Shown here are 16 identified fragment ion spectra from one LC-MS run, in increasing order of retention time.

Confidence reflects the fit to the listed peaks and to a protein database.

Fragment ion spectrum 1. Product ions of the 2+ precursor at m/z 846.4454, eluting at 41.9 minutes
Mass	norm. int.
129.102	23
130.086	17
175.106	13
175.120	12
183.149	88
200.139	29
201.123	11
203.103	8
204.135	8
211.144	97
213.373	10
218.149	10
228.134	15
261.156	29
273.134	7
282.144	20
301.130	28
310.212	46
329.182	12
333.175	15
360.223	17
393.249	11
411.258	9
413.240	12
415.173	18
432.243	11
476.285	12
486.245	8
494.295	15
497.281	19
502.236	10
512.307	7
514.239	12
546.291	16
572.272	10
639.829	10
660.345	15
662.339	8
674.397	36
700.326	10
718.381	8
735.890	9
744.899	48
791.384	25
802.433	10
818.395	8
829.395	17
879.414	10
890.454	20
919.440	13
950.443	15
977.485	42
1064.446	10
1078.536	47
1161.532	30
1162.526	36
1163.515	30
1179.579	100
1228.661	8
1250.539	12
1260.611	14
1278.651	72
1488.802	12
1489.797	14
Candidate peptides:
#1 TTPIVTTSVMYHVGGK via the M+1 peak - 0.99
Explained intensity: 65%
Residues whose order the peaks leave open: P3-I4, G15-K16
Peak labels:
y1-H2O: 129.102
y1-NH3: 130.086
a2: 175.106
int(PI-CO): 183.149
int(VT): 201.123
b2: 203.103
y2: 204.135
int(PI): 211.144
y3: 261.156
int(YH-CO): 273.134
b3-H2O: 282.144
int(YH): 301.130
int(PIV): 310.212
y4: 360.223
int(TPIV): 411.258
b4: 413.240
b5-H2O: 494.295
y5: 497.281
b5: 512.307
y12++: 639.829
y6: 660.345
y14-H2O++: 735.890
y14++: 744.899
y7: 791.384
y8: 890.454
y9: 977.485
y10: 1078.536
y11: 1179.579
y12: 1278.651
y14: 1488.802
y14 isotope: 1489.797

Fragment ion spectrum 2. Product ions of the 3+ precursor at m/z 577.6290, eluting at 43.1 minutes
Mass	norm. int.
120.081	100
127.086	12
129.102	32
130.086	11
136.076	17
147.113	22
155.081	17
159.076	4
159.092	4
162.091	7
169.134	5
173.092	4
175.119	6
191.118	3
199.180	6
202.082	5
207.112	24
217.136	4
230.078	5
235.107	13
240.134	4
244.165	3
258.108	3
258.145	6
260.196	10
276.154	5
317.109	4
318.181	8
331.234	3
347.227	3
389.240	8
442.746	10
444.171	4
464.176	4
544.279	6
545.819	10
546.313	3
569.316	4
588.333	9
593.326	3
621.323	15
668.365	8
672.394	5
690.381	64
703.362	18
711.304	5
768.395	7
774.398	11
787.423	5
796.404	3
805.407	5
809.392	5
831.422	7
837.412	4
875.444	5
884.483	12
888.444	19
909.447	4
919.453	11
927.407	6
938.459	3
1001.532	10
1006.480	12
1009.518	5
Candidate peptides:
#1 KLYTDFSTADAQEIK via the M+1 peak - 0.99
Explained intensity: 43%
Residues whose order the peaks leave open: K1-D5, A11-Q12
Peak labels:
Imm-F: 120.081
y1-H2O: 129.102
y1-NH3: 130.086
Imm-Y: 136.076
y1: 147.113
int(ADA): 258.108
y2: 260.196
y3: 389.240
int(DAQE): 444.171
y5: 588.333
a5: 593.326
b5: 621.323
y6: 703.362
b6: 768.395
y7: 774.398
b7-H2O: 837.412
y8: 875.444
b8-H2O: 938.459

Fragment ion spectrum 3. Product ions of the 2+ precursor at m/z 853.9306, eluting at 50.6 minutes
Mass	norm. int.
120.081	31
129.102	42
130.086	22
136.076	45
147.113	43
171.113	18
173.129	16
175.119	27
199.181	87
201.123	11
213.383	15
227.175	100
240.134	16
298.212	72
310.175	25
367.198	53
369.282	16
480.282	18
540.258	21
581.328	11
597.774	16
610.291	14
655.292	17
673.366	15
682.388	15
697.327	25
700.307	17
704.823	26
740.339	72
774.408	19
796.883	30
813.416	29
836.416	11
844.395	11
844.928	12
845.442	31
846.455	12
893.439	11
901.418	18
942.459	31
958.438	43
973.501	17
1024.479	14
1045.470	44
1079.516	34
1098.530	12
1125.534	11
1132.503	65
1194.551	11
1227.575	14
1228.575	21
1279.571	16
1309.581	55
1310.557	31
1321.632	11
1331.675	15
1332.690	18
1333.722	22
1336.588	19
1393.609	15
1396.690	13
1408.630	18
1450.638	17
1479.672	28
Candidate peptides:
#1 ILAVDDHEMTTLGYK via the M+1 peak - 0.99
Explained intensity: 60%
Residues whose order the peaks leave open: none
Peak labels:
y1-H2O: 129.102
y1-NH3: 130.086
Imm-Y: 136.076
y1: 147.113
int(AV): 171.113
a2: 199.181
b2: 227.175
b3: 298.212
y2: 310.175
y3: 367.198
y4: 480.282
y9++: 540.258
y5: 581.328
y10++: 597.774
y11++: 655.292
y6: 682.388
y12++: 704.823
y13++: 740.339
y14++: 796.883
y7: 813.416
precursor-NH3++: 844.928
b8: 893.439
y8: 942.459
b9: 1024.479
y9: 1079.516
b10: 1125.534
y10: 1194.551
y11: 1309.581
b12-H2O: 1321.632
b13: 1396.690
y12: 1408.630
y13: 1479.672

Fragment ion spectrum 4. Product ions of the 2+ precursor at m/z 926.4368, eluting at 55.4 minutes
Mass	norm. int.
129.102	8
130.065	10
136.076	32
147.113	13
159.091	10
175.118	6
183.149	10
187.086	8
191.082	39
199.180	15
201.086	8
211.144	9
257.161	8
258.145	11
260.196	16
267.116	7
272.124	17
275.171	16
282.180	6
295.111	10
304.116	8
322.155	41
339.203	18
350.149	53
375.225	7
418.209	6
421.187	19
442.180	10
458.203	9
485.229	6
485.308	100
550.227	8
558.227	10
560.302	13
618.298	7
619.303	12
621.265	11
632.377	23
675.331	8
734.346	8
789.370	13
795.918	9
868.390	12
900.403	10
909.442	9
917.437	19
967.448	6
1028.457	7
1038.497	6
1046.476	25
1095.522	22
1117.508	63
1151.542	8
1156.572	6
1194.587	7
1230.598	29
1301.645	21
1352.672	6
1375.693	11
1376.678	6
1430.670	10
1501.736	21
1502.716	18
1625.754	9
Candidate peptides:
#1 YWAEALAEQNDNADLK via the M+1 peak - 0.99
Explained intensity: 50%
Residues whose order the peaks leave open: Y1-W2, N12-A13
Peak labels:
y1-H2O: 129.102
Imm-Y: 136.076
y1: 147.113
Imm-W: 159.091
int(AE): 201.086
y2: 260.196
int(AEA): 272.124
a2: 322.155
b2: 350.149
y3: 375.225
b3: 421.187
int(WAEA): 458.203
b4: 550.227
y5: 560.302
b5: 621.265
y6: 675.331
b6: 734.346
y7: 789.370
y8-NH3: 900.403
y8: 917.437
y9-H2O: 1028.457
y9: 1046.476
y10: 1117.508
y11: 1230.598
y12: 1301.645
y13: 1430.670
y14: 1501.736

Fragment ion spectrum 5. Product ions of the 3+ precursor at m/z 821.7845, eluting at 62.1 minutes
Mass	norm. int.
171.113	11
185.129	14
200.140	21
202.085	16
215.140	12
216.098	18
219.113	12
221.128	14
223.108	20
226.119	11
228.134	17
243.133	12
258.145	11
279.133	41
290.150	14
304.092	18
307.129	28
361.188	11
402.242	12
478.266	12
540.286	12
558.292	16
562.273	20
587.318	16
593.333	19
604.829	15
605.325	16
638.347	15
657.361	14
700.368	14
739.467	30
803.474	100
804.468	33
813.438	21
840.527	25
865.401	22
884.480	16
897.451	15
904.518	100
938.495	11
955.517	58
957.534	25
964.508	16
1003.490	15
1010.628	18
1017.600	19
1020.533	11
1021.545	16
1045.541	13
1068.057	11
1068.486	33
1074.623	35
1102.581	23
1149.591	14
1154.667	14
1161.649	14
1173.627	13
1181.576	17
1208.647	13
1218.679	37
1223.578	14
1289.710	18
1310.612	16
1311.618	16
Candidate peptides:
#1 TKEVQNIAAFAAGSGITPIM(ox)SIVK via the M+1 peak - 0.99
Explained intensity: 58%
Residues whose order the peaks leave open: T1-N6, P18-I19, M20-K24
Peak labels:
int(GI): 171.113
int(IA): 185.129
int(VQ-CO): 200.140
y4-NH3++: 215.140
int(AGS): 216.098
int(AF): 219.113
int(VQ): 228.134
int(KE): 258.145
int(AAF): 290.150
int(AAFA): 361.188
y7++: 402.242
b9++: 478.266
int(PIM(ox)SI): 558.292
b11++: 587.318
y5: 593.333
int(PIM(ox)SIV): 657.361
b6: 700.368
y7-CH4SO: 739.467
y7: 803.474
b7: 813.438
b8: 884.480
y8: 904.518
b9-NH3: 938.495
b9: 955.517
y10-CH4SO: 1010.628
y9: 1017.600
y10: 1074.623
b10: 1102.581
b23-H2O++: 1149.591
y11: 1161.649
b11: 1173.627
y12: 1218.679
y13: 1289.710

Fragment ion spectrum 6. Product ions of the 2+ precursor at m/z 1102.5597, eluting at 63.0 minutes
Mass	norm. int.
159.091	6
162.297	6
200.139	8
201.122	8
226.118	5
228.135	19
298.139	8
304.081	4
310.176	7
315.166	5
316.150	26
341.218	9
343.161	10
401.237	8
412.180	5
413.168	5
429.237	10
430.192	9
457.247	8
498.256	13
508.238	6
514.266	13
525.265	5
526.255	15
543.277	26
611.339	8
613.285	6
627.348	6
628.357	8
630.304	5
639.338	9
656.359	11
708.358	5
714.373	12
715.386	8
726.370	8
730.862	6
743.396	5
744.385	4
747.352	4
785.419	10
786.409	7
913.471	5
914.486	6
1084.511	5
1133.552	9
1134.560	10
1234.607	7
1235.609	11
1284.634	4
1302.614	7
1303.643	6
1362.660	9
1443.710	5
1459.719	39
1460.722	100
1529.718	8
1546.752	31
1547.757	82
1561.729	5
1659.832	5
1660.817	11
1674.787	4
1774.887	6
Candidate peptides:
#1 LSDLNISPQTGYQASLGFYK via the M+2 peak - 0.99
Explained intensity: 78%
Residues whose order the peaks leave open: L1-S2, G11-Y12, Y19-K20
Peak labels:
int(LN-CO): 200.139
b2: 201.122
int(PQ): 226.118
int(LN): 228.135
b3-H2O: 298.139
y2: 310.176
int(NIS): 315.166
b3: 316.150
int(LNI): 341.218
int(DLN): 343.161
a4: 401.237
b4: 429.237
int(SDLN): 430.192
y3: 457.247
y4: 514.266
b5-H2O: 525.265
b5-NH3: 526.255
b5: 543.277
y5: 627.348
b6-NH3: 639.338
b6: 656.359
y6: 714.373
b7-NH3: 726.370
b7: 743.396
y7: 785.419
y8: 913.471
y10: 1133.552
y10 isotope: 1134.560
y11: 1234.607
y11 isotope: 1235.609
y12: 1362.660
y13: 1459.719
y13 isotope: 1460.722
y14-NH3: 1529.718
y14: 1546.752
y14 isotope: 1547.757
y15: 1659.832

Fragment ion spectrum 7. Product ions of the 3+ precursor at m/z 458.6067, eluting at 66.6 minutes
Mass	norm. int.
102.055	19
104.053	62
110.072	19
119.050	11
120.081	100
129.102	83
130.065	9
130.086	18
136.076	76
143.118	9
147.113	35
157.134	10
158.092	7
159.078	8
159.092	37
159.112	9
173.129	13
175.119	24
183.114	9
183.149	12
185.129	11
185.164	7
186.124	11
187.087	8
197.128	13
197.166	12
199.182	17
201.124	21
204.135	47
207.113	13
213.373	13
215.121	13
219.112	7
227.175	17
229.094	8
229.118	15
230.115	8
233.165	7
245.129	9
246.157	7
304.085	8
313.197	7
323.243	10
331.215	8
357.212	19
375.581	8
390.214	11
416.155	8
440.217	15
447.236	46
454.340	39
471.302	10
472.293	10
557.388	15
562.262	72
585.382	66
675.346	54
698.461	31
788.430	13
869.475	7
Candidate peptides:
#1 KVILMILDGWGK via the M+1 peak - 0.99
Explained intensity: 57%
Residues whose order the peaks leave open: K1-L4
Peak labels:
Imm-M: 104.053
y1-H2O: 129.102
y1-NH3: 130.086
y1: 147.113
Imm-W: 159.092
y2-H2O: 186.124
int(IL-CO): 199.182
int(LD-CO): 201.124
y2: 204.135
int(IL): 227.175
int(LD): 229.118
b3-H2O: 323.243
y3: 390.214
int(DGWG): 416.155
y4: 447.236
b4: 454.340
int(ILMI): 471.302
a5: 557.388
y5: 562.262
b5: 585.382
y6: 675.346
b6: 698.461
y7: 788.430

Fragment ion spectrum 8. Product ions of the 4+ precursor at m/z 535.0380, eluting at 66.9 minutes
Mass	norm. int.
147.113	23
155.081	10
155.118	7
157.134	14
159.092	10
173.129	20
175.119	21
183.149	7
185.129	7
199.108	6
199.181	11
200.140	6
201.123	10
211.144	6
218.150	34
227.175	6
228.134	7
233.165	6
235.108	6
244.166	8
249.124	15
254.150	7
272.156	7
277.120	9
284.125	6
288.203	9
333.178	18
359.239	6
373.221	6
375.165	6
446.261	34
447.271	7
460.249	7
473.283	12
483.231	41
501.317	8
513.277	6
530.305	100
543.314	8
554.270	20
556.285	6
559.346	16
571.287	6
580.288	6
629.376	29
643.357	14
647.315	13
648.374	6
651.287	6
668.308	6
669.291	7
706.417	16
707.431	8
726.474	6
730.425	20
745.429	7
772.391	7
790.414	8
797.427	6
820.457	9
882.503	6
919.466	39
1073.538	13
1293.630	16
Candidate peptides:
#1 FEFRPLEPGYGLTVGNALR via the M+1 peak - 0.99
Explained intensity: 41%
Residues whose order the peaks leave open: F1-E2, F3-R4, P5-L6, P8-G9, Y10-G11
Peak labels:
y1: 175.119
a2: 249.124
b2: 277.120
int(EPG): 284.125
y2: 288.203
y3: 359.239
int(PGYG): 375.165
y4: 473.283
y5-NH3: 513.277
y5: 530.305
b4: 580.288
y6: 629.376
b11++: 647.315
y7: 730.425
b6: 790.414
y9-H2O: 882.503
b7: 919.466
b9: 1073.538
b11: 1293.630

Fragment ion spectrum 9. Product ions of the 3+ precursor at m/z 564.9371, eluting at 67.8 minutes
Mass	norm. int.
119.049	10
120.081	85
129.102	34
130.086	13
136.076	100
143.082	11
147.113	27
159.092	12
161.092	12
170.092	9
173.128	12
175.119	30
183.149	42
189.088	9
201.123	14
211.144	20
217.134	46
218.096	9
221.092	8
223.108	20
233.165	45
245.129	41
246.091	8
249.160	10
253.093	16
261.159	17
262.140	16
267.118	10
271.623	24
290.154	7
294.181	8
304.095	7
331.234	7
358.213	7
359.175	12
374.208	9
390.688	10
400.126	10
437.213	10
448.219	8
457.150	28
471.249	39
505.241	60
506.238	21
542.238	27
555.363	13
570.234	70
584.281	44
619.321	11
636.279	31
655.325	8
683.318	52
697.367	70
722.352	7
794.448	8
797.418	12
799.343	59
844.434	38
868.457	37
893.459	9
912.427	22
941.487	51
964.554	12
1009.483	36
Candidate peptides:
#1 DHM(ox)GIIPLYMGWDK via the M+1 peak - 0.99
Explained intensity: 44%
Residues whose order the peaks leave open: D1-H2
Peak labels:
y1-H2O: 129.102
y1-NH3: 130.086
Imm-Y: 136.076
y1: 147.113
Imm-W: 159.092
b2: 253.093
y2: 262.140
int(PLY): 374.208
b7++: 390.688
b3: 400.126
y3: 448.219
b4: 457.150
y4: 505.241
b5-CH4SO: 506.238
a5: 542.238
b5: 570.234
b6-CH4SO: 619.321
y5: 636.279
a6: 655.325
b6: 683.318
y6: 799.343
b8: 893.459
y7: 912.427
y8: 1009.483

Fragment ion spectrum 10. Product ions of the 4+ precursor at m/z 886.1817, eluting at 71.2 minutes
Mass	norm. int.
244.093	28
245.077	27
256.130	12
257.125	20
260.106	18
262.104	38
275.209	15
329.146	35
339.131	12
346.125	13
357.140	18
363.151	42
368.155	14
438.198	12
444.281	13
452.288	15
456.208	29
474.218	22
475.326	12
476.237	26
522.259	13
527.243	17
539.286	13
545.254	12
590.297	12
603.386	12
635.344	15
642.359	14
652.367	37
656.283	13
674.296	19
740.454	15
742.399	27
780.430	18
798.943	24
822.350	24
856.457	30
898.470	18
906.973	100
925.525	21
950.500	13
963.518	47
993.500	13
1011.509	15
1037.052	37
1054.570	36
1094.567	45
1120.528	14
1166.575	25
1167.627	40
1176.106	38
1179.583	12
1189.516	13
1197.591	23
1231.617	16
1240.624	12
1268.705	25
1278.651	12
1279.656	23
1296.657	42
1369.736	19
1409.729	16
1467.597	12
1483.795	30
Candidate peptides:
#1 AESSVAEM(ox)QQQFDFITDINTTIENAHQSIKK via the M+2 peak - 0.90
Explained intensity: 48%
Residues whose order the peaks leave open: A1-V5, M8-F12, T21-I22, N24-A25, S28-I29
Peak labels:
int(EN): 244.093
int(QQ): 257.125
y2: 275.209
b4-H2O: 357.140
b5-H2O: 456.208
b5: 474.218
y4: 475.326
b6-H2O: 527.243
b6: 545.254
y5: 603.386
b7-H2O: 656.283
b7: 674.296
y6: 740.454
y13++: 742.399
y14++: 798.943
y15++: 856.457
y16-NH3++: 898.470
y16++: 906.973
y8: 925.525
y17++: 963.518
y18++: 1037.052
y9: 1054.570
y19++: 1094.567
y11: 1268.705
y12: 1369.736
b13: 1467.597
y13: 1483.795

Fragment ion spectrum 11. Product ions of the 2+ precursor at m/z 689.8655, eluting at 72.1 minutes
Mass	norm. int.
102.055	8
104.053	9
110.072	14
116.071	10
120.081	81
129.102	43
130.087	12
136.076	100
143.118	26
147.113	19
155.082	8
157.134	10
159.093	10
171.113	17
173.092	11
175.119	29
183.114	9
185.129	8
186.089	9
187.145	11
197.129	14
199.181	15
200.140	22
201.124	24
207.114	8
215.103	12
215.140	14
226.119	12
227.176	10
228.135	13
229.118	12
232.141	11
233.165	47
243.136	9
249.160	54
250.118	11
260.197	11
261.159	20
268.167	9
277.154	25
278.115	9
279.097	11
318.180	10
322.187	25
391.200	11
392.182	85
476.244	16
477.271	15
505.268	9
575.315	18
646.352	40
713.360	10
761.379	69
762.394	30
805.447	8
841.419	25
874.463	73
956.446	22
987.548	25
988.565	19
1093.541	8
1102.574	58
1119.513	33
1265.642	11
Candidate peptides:
#1 IYDIIDAVSAE(me)R - 0.90
Error: +1.8 ppm
Explained intensity: 53%
Residues whose order the peaks leave open: S9-A10
Peak labels:
Imm-Y: 136.076
int(AV-CO): 143.118
int(AV): 171.113
y1: 175.119
int(II-CO): 199.181
int(DI-CO): 201.124
int(AE(me)): 215.103
int(II): 227.176
int(DI): 229.118
a2: 249.160
b2: 277.154
int(YD): 279.097
y2: 318.180
b3: 392.182
y4: 476.244
a4: 477.271
b4: 505.268
y5: 575.315
y6: 646.352
y7: 761.379
y8: 874.463
y9: 987.548
y10: 1102.574
y11: 1265.642

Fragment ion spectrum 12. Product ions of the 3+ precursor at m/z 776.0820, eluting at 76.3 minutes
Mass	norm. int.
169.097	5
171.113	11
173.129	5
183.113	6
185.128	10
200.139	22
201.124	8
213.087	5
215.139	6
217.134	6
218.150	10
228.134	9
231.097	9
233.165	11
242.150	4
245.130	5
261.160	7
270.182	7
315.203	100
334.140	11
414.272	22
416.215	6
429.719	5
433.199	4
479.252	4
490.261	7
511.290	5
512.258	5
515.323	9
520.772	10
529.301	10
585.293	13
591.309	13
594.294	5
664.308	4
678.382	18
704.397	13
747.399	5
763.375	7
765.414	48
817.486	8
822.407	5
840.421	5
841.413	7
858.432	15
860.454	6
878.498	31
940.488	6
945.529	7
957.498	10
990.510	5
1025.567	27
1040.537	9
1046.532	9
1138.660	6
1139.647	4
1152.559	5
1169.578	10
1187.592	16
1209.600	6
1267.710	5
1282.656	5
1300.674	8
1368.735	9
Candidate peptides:
#1 IAGSTVSNQVTELFISYTVPAK via the M+1 peak - 0.99
Explained intensity: 69%
Residues whose order the peaks leave open: I1-A2, S4-V6, S7-Q9, T11-E12, A21-K22
Peak labels:
int(PA): 169.097
b2: 185.128
y2-H2O: 200.139
y2-NH3: 201.124
int(TE-H2O): 213.087
y2: 218.150
int(QV): 228.134
int(TE): 231.097
int(LF-CO): 233.165
b3: 242.150
int(LF): 261.160
y3: 315.203
y4: 414.272
b6-H2O: 511.290
y5: 515.323
b6: 529.301
y6: 678.382
y7-H2O: 747.399
y7: 765.414
b9-H2O: 840.421
b9-NH3: 841.413
b9: 858.432
y8: 878.498
b10: 957.498
y9: 1025.567
b11-H2O: 1040.537
y10: 1138.660
b12-H2O: 1169.578
b12: 1187.592
b13-H2O: 1282.656
b13: 1300.674
y12: 1368.735

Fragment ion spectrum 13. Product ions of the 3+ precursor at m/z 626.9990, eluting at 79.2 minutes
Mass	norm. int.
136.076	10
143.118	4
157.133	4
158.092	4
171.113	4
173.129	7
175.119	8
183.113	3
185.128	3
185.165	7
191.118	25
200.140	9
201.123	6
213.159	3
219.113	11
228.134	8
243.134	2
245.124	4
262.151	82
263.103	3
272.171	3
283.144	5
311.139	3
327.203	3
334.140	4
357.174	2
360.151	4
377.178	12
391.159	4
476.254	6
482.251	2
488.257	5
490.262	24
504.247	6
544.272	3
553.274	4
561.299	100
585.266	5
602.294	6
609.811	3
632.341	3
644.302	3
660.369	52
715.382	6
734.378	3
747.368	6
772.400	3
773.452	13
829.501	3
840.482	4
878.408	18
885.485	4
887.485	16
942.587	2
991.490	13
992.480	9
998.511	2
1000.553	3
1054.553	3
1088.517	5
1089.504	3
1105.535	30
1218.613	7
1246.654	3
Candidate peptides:
#1 AFDGIKDMINLVAIDSR via the M+1 peak - 0.99
Explained intensity: 81%
Residues whose order the peaks leave open: A1-F2
Peak labels:
int(GI-CO): 143.118
int(AI-CO): 157.133
y1-NH3: 158.092
int(GI): 171.113
y1: 175.119
int(AI): 185.128
int(LV-CO): 185.165
a2: 191.118
int(IN-CO): 200.140
int(LV): 213.159
b2: 219.113
int(IN): 228.134
y2-NH3: 245.124
y2: 262.151
int(FD): 263.103
int(NLV): 327.203
b3: 334.140
y3-NH3: 360.151
y3: 377.178
b4: 391.159
a5: 476.254
int(IKDM): 488.257
y4: 490.262
b5: 504.247
y5-NH3: 544.272
b10++: 553.274
y5: 561.299
b11++: 609.811
b6: 632.341
y6: 660.369
b7: 747.368
y7: 773.452
b8: 878.408
b9: 991.490
b10-NH3: 1088.517
b10: 1105.535
b11: 1218.613
y11: 1246.654

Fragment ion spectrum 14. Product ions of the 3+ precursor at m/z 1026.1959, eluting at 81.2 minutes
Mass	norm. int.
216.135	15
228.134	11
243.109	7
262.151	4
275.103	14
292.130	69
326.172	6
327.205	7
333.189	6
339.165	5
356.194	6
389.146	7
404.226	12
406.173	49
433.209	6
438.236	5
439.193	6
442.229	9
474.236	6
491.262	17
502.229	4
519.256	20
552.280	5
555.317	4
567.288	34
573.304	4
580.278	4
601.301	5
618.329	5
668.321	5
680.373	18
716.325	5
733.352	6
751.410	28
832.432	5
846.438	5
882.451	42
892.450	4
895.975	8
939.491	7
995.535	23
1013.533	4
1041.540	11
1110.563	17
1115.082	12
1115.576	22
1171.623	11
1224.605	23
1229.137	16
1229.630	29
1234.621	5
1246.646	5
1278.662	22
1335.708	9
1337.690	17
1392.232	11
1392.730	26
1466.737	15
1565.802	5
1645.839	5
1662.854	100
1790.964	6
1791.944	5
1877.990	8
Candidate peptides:
#1 YQNIVDIFGFSKPVELNDIMAIYAASR via the M+2 peak - 0.99
Explained intensity: 91%
Residues whose order the peaks leave open: Y1-Q2, G9-F10, S26-R27
Peak labels:
int(SK): 216.135
int(NI): 228.134
int(QN): 243.109
y2: 262.151
b2-NH3: 275.103
b2: 292.130
int(PVE): 326.172
int(NIV): 327.205
y3: 333.189
int(QNI): 356.194
b3-NH3: 389.146
y4: 404.226
b3: 406.173
int(DIFG): 433.209
int(NIVD): 442.229
a4: 491.262
b4-NH3: 502.229
b4: 519.256
y5: 567.288
b5-NH3: 601.301
b5: 618.329
int(PVELND): 668.321
y6: 680.373
b6-NH3: 716.325
b6: 733.352
y7: 751.410
b7: 846.438
y8: 882.451
y16++: 895.975
y17++: 939.491
y9: 995.535
y19++: 1041.540
y10: 1110.563
y20++: 1115.082
y20++ isotope: 1115.576
y21++: 1171.623
y11: 1224.605
y22++: 1229.137
y22++ isotope: 1229.630
y23++: 1278.662
y12: 1337.690
y25++: 1392.232
y25++ isotope: 1392.730
y13: 1466.737
y14: 1565.802
y15-NH3: 1645.839
y15: 1662.854
y16: 1790.964
y17: 1877.990

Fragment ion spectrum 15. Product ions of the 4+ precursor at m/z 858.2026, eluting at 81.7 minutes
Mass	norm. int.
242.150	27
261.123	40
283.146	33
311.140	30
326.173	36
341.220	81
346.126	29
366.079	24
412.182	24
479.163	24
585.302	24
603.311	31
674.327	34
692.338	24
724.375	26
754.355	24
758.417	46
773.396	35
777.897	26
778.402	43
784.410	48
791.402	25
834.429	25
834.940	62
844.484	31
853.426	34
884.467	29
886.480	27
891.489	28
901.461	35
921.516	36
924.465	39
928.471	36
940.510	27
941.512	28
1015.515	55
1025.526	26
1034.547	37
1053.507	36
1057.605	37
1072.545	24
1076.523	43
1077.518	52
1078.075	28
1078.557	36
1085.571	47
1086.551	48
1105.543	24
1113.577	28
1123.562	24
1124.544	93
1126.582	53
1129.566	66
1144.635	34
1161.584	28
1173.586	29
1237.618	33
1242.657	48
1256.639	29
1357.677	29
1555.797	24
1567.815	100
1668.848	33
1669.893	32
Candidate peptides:
#1 NILLGVDNTFATPYLQTPLDLGADIVMHSATK via the M+1 peak - 0.90
Explained intensity: 34%
Residues whose order the peaks leave open: N1-L3, L4-T9, F10-T12, P13-Q16, P18-L19, A23-D24, M27-S29, A30-K32
Peak labels:
int(LGA): 242.150
int(PLD): 326.173
b3: 341.220
int(PYLQT): 603.311
y6: 674.327
y7: 773.396
y15++: 784.410
y16++: 834.940
y8: 886.480
b9: 940.510
b9 isotope: 941.512
y10: 1072.545
y20++: 1085.571
y11: 1129.566
y12: 1242.657
y13: 1357.677
b29++: 1555.797
y15: 1567.815
y16: 1668.848

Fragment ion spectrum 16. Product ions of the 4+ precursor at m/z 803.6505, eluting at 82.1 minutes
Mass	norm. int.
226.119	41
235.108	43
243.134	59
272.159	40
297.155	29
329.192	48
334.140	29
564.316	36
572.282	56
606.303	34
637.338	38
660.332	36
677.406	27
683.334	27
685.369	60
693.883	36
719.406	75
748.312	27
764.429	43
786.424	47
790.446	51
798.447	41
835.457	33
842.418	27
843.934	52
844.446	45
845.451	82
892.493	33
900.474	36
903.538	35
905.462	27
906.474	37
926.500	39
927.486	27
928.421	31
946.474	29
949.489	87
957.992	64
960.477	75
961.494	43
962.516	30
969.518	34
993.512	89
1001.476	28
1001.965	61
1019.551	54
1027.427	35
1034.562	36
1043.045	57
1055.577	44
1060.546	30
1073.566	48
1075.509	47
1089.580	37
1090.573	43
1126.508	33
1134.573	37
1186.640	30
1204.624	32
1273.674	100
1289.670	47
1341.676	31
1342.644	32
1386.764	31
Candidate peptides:
#1 STYAENVDFVVADLDNAISLLDGKETTPGR via the M+1 peak - 0.99
Explained intensity: 44%
Residues whose order the peaks leave open: S1-F9, N16-A17, G23-K24, E25-T27, P28-R30
Peak labels:
int(YA): 235.108
int(AIS): 272.159
y3: 329.192
b3-H2O: 334.140
y12++: 637.338
y6: 660.332
y13-NH3++: 685.369
y13++: 693.883
b7-NH3: 748.312
y15++: 786.424
y16++: 843.934
y8: 845.451
y17++: 900.474
y18-NH3++: 949.489
y18++: 957.992
y9: 960.477
y19++: 993.512
b9: 1027.427
y20++: 1043.045
y10: 1073.566
b10: 1126.508
y11: 1186.640
y12: 1273.674
y13: 1386.764

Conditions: Organism(s): Maribacter sp. MAR_2009_72. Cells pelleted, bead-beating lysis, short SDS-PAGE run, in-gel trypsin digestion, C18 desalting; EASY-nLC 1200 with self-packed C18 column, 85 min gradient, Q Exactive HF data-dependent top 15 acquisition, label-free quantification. Sample details: strain: MAR_2009_72 (DSM 29384); material: cells; medium: HaHa_100V with 0.3 g/L casamino acids; treatment: galactose; dose: 2 g/L; time: harvest at OD600 0.25. The protein sample was treated with trypsin for digestion. Acquisition: HCD on Q Exactive HF.